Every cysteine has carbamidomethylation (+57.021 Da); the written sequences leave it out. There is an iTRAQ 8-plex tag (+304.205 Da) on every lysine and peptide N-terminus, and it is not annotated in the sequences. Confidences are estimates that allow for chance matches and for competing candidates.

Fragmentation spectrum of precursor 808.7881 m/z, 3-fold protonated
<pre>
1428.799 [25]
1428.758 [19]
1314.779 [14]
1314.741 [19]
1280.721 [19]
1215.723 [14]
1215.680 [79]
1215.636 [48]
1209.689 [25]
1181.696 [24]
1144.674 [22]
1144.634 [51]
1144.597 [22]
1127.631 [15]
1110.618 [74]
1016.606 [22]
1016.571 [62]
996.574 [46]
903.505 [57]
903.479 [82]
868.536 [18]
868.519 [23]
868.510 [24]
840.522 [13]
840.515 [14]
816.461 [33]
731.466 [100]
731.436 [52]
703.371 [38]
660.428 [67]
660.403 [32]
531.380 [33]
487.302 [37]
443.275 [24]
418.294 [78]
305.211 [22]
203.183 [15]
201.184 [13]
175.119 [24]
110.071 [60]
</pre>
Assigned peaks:
175.119  y1
487.302  y4
703.371  y6
816.461  y7
903.479  y8
1016.571  y9
1144.634  y10
1215.680  y11
1314.741  y12
1428.799  y13
418.294  b1
531.380  b2
660.428  b3
731.466  b4
868.519  b5
996.574  b6
1110.618  b7
1209.689  b8
1280.721  b9
840.522  a5
1181.696  a8
110.071  immonium H
305.211  cleaved tag
Shortlist:
#1 ILEAHQNVAQLSLSEAQLR (99%)
Modifications: only the fixed ones
Formula: C98[13C]7H178N31[15N]O33
Monoisotopic mass: 2423.3439 Da
Intensity explained: 71%
Bonds covered: 15 of 18
Protein: PH domain-containing protein (FERMT3, A0ABI8AMF2)
Position in protein: 524-542
Neutral mass: 2423.342 Da
Residues the ladder does not order: S14-E15, A16-L18

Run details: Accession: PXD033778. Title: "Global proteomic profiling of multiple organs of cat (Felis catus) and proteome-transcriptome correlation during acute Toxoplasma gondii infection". Taxonomy: Felis catus. Experimental condition: time: 7 days post-infection. For digestion, trypsin was used. Source instrument: TripleTOF 5600.